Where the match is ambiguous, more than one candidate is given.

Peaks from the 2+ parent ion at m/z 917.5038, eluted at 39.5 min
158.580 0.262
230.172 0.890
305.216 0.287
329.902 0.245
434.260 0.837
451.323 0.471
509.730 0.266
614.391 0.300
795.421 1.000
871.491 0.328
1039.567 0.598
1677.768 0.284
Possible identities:
- [TMTpro]-EVFDPAEQYK[TMTpro], probability 99%
Mods: a TMTpro tag on the N-terminus and a TMTpro tag on K10 | Formula: C72[13C]14H130N14[15N]4O25 | Precursor mass error: +6.8 ppm | Intensity explained: 66% | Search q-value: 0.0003 | Residues whose order the peaks leave open: V2-D4, P5-A6, E7-Q8
What each peak is:
* 451.323 = y1
* 614.391 = y2
* 871.491 = y4
* 1039.567 = y6
* 434.260 = b1
* 795.421 = b4
* 305.216 = whole tag

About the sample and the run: The specimen is from Mus musculus. Sample details: material: medial prefrontal cortex. The enzyme used for digestion was trypsin. Measurements were performed with Orbitrap Fusion Lumos as the instrument.